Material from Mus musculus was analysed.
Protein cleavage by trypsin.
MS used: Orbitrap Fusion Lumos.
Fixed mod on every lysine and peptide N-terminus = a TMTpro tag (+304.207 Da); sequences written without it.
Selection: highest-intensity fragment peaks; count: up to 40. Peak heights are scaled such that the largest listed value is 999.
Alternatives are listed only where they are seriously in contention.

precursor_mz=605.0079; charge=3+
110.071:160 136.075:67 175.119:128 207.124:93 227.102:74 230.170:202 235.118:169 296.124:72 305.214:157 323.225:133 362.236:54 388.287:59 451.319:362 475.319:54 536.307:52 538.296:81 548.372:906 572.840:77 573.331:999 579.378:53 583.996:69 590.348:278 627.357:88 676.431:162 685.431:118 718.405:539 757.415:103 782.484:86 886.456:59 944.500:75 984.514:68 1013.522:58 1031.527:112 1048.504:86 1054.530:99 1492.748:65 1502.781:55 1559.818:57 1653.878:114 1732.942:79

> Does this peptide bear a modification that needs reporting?
None to report.

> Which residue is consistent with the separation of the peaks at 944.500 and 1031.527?
The spacing of 87.027 matches serine (S), whose residue mass is 87.032.

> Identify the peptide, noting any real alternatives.
GLDQPESPHPK
Confidence: near certain, 99%
Not ruled out: none

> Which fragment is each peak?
{"548.37": "y2", "718.41": "b4", "451.32": "y1", "590.35": "b3", "235.12": "internal PH", "110.07": "immonium H", "305.21": "cleaved tag", "685.43": "y3", "1031.53": "b7", "207.12": "internal PH-CO", "782.48": "y4", "944.50": "b6", "227.10": "internal PE", "1013.52": "b7-H2O", "362.24": "b1", "475.32": "b2"}